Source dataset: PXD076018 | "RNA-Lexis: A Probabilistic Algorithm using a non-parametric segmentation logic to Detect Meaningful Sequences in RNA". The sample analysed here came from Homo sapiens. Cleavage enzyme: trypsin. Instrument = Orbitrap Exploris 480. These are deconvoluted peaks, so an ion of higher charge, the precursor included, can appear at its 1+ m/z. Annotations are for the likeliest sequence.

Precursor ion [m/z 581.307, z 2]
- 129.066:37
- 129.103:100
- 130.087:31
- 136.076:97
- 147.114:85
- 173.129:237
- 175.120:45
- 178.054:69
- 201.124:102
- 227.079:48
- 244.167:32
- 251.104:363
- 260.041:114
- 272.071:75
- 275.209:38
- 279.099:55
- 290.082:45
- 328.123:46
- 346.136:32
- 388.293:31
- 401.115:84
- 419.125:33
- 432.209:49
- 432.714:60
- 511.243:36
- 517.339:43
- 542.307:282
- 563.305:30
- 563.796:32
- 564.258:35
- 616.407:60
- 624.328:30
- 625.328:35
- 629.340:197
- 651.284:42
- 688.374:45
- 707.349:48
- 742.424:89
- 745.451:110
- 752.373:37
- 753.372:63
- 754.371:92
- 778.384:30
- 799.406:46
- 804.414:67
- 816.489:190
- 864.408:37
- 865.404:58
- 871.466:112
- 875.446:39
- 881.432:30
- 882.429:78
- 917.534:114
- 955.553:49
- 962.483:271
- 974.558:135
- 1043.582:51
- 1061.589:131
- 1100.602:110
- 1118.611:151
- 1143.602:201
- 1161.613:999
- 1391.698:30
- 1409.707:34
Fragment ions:
147.114	y1 +K
275.209	y2 +K
388.293	y3 +L
517.339	y4 +E
616.407	y5 +V
745.451	y6 +E
816.489	y7 +A
917.534	y8 +T
974.558	y9 +G
1061.589	y10 +S
346.136	b4
129.103	y1-H2O
130.087	y1-NH3
1043.582	y10-H2O
227.079	b3-H2O
328.123	b4-H2O
1161.613	prec
ID: (+43.01)-GSGTAEVELKK
Reliability: 0.85
Not ruled out: n/a
Mods: carbamylation on the N-terminus
Theoretical neutral mass: 1160.6037 Da
Organism: Homo sapiens
Neutral mass: 1160.599 Da
Order not fixed by the main ion series: none